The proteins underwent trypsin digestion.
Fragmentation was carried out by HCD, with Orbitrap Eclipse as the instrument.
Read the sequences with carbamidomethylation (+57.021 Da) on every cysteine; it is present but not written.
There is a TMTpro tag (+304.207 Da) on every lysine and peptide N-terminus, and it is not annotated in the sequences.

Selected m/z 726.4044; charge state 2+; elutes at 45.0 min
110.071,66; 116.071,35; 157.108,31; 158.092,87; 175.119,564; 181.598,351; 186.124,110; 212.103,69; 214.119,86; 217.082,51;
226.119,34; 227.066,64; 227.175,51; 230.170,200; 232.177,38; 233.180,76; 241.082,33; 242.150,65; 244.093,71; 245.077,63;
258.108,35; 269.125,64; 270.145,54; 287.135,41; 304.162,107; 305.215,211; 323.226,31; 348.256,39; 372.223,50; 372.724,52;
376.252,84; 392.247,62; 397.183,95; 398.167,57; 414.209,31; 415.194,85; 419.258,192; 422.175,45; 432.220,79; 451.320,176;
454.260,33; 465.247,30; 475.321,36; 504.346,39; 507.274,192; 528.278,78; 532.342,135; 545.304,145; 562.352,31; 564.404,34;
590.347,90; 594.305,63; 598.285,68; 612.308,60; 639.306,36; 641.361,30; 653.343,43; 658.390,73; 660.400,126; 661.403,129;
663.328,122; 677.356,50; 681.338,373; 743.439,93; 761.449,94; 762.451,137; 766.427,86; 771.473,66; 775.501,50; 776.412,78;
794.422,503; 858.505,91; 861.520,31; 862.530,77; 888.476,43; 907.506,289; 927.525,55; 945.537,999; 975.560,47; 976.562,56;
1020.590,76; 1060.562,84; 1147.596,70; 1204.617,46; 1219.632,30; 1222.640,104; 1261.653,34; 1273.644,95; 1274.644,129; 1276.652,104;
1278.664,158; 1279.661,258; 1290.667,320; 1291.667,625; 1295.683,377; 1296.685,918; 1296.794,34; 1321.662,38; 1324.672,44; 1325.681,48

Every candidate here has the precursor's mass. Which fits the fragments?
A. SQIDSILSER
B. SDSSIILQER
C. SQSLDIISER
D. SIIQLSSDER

The answer is SDSSIILQER, option B. b and y ions matched to peaks: 4 for A, 16 for B, 4 for C and 4 for D.

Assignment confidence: 99%
Peak assignments: {"y1": 175.119, "y2": 304.162, "y3": 432.220, "y4": 545.304, "y5": 658.390, "y6": 771.473, "y7": 858.505, "y8": 945.537, "y9": 1060.562, "b1": 392.247, "b2": 507.274, "b3": 594.305, "b4": 681.338, "b5": 794.422, "b6": 907.506, "b7": 1020.590, "y1-18": 157.108, "y1-17": 158.092, "y2-17": 287.135, "y3-18": 414.209, "y3-17": 415.194, "y4-17": 528.278, "y5-17": 641.361, "y8-18": 927.525, "b4-18": 663.328, "b5-18": 776.412, "a4": 653.343, "a5": 766.427, "tag ion": 305.215}